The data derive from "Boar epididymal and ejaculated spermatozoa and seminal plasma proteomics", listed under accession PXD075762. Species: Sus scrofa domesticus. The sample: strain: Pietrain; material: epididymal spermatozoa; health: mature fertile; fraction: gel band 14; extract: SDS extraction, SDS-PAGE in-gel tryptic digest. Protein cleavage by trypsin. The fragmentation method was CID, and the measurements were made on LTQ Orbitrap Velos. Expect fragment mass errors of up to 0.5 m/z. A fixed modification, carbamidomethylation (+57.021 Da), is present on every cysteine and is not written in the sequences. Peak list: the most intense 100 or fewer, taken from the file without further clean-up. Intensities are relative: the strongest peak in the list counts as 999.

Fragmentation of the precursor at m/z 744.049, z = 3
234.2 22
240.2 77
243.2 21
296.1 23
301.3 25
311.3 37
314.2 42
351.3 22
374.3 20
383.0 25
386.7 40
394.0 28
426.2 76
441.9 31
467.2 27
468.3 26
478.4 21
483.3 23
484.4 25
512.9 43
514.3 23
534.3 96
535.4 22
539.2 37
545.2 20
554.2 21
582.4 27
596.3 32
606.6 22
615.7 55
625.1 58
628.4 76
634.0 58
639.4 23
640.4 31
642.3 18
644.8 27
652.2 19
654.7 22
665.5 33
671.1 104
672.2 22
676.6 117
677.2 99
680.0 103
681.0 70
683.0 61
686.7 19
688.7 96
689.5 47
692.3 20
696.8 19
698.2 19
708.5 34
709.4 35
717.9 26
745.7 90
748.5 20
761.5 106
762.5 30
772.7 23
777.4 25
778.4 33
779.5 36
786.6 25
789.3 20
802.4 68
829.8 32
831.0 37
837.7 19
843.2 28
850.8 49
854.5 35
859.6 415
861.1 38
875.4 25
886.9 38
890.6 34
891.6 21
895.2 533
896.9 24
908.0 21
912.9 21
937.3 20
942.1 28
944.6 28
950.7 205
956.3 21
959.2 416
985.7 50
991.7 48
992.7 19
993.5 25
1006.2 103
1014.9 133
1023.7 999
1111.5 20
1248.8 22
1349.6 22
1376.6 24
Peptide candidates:
1) AIEQADLLQEKTENIYHSK (confidence 0.99)
Molecular formula: C97H156N26O34
Theoretical neutral mass: 2229.1277 Da
Explained intensity: 54%
Cleavages seen: 12 of 18
From protein: AP complex subunit sigma (AP1S2, A0A8D0JGX3)
Location: 136-154
Annotated peaks: 234.2 y2, 534.3 y4, 761.5 y6, 890.6 y7, 991.7 y8, 1248.8 y10, 1376.6 y11, 688.7 y11^2, 859.6 y14^2, 895.2 y15^2, 959.2 y16^2, 1023.7 y17^2, 314.2 b3, 628.4 b6, 854.5 b8, 671.1 b12^2, 680.0 y11-H2O^2, 1014.9 y17-H2O^2 or y17-NH3^2, 535.4 y4 13C, 762.5 y6 13C, 891.6 y7 13C, 992.7 y8 13C